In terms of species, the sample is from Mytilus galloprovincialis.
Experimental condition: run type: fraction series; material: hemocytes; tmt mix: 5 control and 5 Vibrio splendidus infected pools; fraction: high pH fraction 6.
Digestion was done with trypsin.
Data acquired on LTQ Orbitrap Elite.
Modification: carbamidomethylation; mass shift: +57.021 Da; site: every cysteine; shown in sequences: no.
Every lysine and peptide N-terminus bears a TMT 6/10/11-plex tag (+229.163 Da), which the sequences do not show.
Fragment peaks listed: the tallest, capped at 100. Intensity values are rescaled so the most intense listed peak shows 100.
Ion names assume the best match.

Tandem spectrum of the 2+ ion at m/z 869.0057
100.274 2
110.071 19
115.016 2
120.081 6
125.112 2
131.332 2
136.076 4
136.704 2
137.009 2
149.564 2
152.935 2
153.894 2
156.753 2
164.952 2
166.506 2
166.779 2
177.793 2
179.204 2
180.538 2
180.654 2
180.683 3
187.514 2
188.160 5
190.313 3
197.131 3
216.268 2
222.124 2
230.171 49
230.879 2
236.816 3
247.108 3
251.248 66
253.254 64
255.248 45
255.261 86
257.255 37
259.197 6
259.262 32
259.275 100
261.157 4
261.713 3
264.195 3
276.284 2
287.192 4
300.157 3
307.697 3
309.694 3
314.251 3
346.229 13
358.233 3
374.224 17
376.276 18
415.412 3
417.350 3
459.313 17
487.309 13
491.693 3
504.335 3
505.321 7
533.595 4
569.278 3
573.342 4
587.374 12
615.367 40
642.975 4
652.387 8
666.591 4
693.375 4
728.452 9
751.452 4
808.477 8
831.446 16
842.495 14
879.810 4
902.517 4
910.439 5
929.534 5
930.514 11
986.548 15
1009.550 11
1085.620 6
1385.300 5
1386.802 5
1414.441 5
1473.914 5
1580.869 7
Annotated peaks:
F immonium 120.081
cleaved tag 230.171
a1 259.197
b1 287.192
a2 346.229
b2 374.224
y1 376.276
a3 459.313
b3 487.309
y2 505.321
a4 587.374
b4 615.367
y3 652.387
b5 728.452
y4 751.452
y5 808.477
b6 842.495
b7 929.534
b8 986.548
y7 1009.550
b9 1085.620
Match: GSIQLNSGVFEK [firm]
Modified residues: only the fixed ones | Molecular formula: C72[13C]8H131N17[15N]2O23 | Calculated monoisotopic mass: 1735.9874 Da | Error: +5.4 ppm | Share of listed intensity explained: 30% | Backbone bonds with an ion: 11 of 11 | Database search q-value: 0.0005 | Protein: Endoplasmic reticulum resident protein 29 (MGAL_10B002933, A0A8B6FHR2) | Residues: 28-39 | Taxon: Mytilus galloprovincialis | Precursor neutral mass: 1735.997 Da | Order not fixed by the main ion series: none